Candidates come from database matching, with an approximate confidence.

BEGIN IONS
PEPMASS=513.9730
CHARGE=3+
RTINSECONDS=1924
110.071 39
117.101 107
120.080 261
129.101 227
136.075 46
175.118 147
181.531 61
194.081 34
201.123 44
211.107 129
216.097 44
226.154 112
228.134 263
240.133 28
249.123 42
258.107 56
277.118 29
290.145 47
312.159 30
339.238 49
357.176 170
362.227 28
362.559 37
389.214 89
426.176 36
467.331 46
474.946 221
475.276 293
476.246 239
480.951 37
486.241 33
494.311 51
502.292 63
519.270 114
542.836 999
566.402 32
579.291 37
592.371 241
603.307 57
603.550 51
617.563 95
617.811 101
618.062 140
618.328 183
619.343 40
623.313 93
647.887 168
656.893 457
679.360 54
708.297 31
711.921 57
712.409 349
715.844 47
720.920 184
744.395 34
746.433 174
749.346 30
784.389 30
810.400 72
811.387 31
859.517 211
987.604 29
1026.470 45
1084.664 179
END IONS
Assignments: 175.118: y1, 519.270: y4, 746.433: y6, 859.517: y7, 987.604: y8, 494.311: y8^2, 1084.664: y9, 542.836: y9^2, 592.371: y10^2, 656.893: y11^2, 720.920: y12^2, 480.951: y12^3, 228.134: b2, 357.176: b3, 647.887: y11-18^2, 711.921: y12-18^2, 712.409: y12-17^2, 211.107: b2-17, 226.154: internal-PK, 258.107: internal-QE, 339.238: internal-PKL, 467.331: internal-PKLK, 566.402: internal-PKLKV
Best match: VQEVPKLKVC[+57.0215]ALR
Certainty: very high
Calculated monoisotopic mass: 1538.8967 Da; Explained intensity: 57%; Protein: Large ribosomal subunit protein eL18 (RPL18, Q07020); Location: 92-104; Organism: Homo sapiens

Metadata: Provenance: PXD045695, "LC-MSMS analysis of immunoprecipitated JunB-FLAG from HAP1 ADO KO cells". Organism: Homo sapiens. Sample conditions: strain: HAP1; material: cells; genotype: ADO knockout, transfected with JUNB-FLAG plasmid; health: chronic myelogenous leukemia derived cell line; treatment: non-targeting control siRNA; dose: 25 nM siRNA; medium: IMDM; extract: JUNB-FLAG immunoprecipitation (Flag-Trap), Arg-C digest. MS2 spectra: HCD, acquired on Orbitrap Eclipse.